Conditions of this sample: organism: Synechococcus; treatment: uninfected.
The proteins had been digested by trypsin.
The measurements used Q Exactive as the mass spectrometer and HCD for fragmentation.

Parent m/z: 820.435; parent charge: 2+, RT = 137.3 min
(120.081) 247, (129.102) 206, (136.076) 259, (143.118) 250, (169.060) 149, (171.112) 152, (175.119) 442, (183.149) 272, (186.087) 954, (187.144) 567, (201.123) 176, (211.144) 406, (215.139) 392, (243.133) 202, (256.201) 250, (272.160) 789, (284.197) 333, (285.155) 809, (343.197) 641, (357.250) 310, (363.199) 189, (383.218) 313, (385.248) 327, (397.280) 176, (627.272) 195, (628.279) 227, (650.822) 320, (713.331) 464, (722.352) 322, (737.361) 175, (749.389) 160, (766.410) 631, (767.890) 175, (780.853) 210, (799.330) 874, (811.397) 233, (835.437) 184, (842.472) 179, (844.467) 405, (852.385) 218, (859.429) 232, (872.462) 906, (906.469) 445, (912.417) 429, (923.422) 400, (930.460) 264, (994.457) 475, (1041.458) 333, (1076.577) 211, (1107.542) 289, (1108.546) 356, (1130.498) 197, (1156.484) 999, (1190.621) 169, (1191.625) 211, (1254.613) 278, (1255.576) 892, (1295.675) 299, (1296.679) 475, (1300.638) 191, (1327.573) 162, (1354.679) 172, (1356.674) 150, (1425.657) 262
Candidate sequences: {"(cam)-LLLIC(cam)NPNNPTGTR": 0.40}
Peak labels: 143.118 (a1), 171.112 (b1), 175.119 (y1), 256.201 (a2), 284.197 (b2), 397.280 (b3), 1130.498 (y10), 1356.674 (y12)